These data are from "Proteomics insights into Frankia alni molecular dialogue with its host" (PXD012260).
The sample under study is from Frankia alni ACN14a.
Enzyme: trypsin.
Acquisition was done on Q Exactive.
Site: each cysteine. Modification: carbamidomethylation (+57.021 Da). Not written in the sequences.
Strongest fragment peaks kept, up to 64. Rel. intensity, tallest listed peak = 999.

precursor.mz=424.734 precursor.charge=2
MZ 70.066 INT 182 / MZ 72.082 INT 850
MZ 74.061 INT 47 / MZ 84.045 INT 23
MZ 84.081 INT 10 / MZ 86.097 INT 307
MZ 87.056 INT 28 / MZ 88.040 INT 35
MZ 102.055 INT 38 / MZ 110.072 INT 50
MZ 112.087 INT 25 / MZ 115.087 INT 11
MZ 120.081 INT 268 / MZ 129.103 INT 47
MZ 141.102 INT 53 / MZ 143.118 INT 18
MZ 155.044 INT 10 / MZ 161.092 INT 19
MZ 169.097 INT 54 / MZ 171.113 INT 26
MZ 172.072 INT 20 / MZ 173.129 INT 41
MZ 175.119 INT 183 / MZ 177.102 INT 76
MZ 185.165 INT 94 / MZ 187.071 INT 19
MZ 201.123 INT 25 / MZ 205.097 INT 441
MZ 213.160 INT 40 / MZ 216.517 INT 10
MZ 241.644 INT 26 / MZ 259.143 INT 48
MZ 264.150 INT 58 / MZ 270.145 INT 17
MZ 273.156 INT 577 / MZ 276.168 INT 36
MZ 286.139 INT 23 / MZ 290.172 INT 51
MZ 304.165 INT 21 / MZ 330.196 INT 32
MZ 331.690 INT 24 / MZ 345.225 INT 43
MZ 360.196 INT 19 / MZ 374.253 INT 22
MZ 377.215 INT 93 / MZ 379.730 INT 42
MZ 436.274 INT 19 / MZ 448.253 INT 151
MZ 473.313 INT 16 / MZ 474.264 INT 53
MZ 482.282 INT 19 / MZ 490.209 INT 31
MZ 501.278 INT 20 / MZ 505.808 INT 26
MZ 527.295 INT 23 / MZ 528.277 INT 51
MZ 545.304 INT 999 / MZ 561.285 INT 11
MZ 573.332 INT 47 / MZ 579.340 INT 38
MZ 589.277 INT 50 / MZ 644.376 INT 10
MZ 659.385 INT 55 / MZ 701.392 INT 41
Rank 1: FGVPATTR 99%
Elemental formula: C38H61N11O11
Monoisotopic mass: 847.4552 Da
Bonds covered: 7 of 7
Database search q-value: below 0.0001
Protein match: Cysteine desulfurase (csdB, Q0RH33)
Organism: Frankia alni
Order not shown by the fragments: none
Peak identities:
- 70.066: Imm-P
- 72.082: Imm-V
- 74.061: Imm-T
- 112.087: Imm-R-NH3
- 120.081: Imm-F
- 141.102: internal PA-CO
- 169.097: internal PA
- 175.119: y1
- 177.102: a2
- 205.097: b2
- 259.143: y2-NH3
- 264.150: y5-H2O²⁺
- 270.145: internal PAT
- 273.156: y5²⁺
- 276.168: y2
- 304.165: b3
- 377.215: y3
- 448.253: y4
- 527.295: y5-H2O
- 528.277: y5-NH3
- 545.304: y5
- 644.376: y6
- 701.392: y7